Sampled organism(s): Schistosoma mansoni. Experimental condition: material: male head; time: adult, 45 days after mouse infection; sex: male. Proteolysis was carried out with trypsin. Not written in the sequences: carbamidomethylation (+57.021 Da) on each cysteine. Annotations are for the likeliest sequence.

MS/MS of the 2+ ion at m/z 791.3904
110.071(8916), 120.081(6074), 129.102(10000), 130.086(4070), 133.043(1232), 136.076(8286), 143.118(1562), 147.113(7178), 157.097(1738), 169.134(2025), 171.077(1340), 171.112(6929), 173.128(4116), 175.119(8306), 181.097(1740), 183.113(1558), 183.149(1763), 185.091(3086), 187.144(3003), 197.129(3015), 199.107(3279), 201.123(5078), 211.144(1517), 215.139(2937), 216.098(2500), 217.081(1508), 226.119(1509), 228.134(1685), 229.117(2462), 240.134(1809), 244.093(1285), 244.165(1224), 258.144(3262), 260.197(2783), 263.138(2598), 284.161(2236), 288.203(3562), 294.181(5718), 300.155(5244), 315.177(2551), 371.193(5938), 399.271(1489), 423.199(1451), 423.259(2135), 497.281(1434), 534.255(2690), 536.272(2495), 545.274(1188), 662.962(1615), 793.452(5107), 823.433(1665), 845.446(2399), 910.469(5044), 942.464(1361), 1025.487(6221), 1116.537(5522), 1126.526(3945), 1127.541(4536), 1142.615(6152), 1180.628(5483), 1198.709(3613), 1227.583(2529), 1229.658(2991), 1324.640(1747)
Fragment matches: y1 (147.113); y2 (294.181); y7 (823.433); y8 (910.469); y9 (1025.487); y10 (1126.526); y11 (1227.583); y12 (1324.640); b2 (171.112); b3 (258.144); y1-H2O (129.102); y1-NH3 (130.086); b3-H2O (240.134); a2 (143.118); int PTT (300.155); immonium F (120.081)
Likeliest peptide: LGSPTTN[Deamidated]SSSNQLFK (confidence 0.99)
Modifications: deamidation on N7 | Elemental formula: C67H108N18O26 | Calculated monoisotopic mass: 1580.7682 Da | Precursor mass error: -1.2 ppm | Share of listed intensity explained: 33% | Backbone bonds with an ion: 9 of 14 | Protein's organism: Schistosoma mansoni | Measured neutral mass: 1580.766 Da